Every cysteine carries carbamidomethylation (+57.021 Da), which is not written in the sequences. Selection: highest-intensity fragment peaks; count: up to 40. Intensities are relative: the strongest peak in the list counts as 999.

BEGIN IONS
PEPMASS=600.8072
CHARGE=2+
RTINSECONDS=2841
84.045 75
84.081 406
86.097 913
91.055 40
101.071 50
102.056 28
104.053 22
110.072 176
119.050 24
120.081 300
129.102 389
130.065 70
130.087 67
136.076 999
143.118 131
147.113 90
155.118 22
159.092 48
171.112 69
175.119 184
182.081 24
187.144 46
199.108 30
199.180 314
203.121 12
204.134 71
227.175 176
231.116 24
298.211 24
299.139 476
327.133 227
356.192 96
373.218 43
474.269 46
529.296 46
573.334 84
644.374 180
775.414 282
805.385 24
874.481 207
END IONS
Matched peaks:
175.119 → y1
373.218 → y3
474.269 → y4
573.334 → y5
644.374 → y6
775.414 → y7
874.481 → y8
327.133 → b2
356.192 → y3-NH3
299.139 → a2
143.118 → int AV-CO
171.112 → int AV
199.108 → int TP
203.121 → int VM-CO
231.116 → int VM
104.053 → imm(M)
136.076 → imm(Y)
Candidate: YYVMAVTPTR 99%
Molecular formula: C55H85N13O15S | Backbone bonds with an ion: 7 of 9 | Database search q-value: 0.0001 | Neutral mass: 1199.600 Da | Order taken from the database: P8-T9

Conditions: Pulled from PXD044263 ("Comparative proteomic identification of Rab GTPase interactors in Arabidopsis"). The biological source of the sample is Arabidopsis thaliana. Experimental condition: strain: Col-0; material: roots; treatment: naphthyl acetic acid; dose: 5 µM; time: 3 days after treatment (17 days growth); medium: 0.3x Murashige and Skoog, 1% sucrose, liquid; extract: anti-GFP co-immunoprecipitation of crosslinked microsomes. Digestion of the proteins employed trypsin. Acquired on Q Exactive.